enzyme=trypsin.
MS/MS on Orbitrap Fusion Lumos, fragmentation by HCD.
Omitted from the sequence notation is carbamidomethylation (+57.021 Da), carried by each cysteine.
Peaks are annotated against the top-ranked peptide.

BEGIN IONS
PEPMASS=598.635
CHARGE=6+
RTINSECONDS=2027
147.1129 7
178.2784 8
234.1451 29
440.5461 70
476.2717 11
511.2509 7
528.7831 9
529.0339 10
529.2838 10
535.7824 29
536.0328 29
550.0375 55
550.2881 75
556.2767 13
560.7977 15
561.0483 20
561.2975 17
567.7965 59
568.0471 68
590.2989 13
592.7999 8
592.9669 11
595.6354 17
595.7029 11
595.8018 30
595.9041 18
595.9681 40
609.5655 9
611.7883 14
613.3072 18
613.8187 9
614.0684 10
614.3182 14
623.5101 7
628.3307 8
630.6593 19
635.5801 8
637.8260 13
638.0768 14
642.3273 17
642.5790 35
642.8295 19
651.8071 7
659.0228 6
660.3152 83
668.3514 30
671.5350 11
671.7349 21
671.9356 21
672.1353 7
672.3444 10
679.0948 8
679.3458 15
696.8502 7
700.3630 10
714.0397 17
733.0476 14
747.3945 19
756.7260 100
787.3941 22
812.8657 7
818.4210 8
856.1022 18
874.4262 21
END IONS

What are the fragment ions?
147.1129 (y1 +K), 234.1451 (y2 +S), 476.2717 (y4 +LE), 700.3630 (y6 +SH), 787.3941 (y7 +S), 874.4262 (y8 +S), 511.2509 (y9++ +F), 611.7883 (y11++ +SN), 660.3152 (y12++ +P), 440.5461 (y12+++), 613.3072 (b5), 628.3307 (b10++), 630.6593 (b15+++), 668.3514 (b16+++ +I), 714.0397 (b17+++ +H), 733.0476 (b18+++ +G), 756.7260 (b19+++ +A), 856.1022 (b22+++ +PSN), 651.8071 (y12-NH3++), 595.6354 (prec-H2O^6), 595.8018 (prec-NH3^6), 595.9681 (prec-NH3^6 isotope)

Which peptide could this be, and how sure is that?
1) NNRVEFREPLVSYREIHGAPSNFSSSHLESK, secure

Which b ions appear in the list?
b5, b10, b15, b16, b17, b18, b19 and b22.

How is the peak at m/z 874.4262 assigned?
mz=874.4262; ion=y8; description=the last 8 residues (SSSHLESK), charge 1+

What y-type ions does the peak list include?
y1, y2, y4, y6, y7, y8, y9, y11 and y12.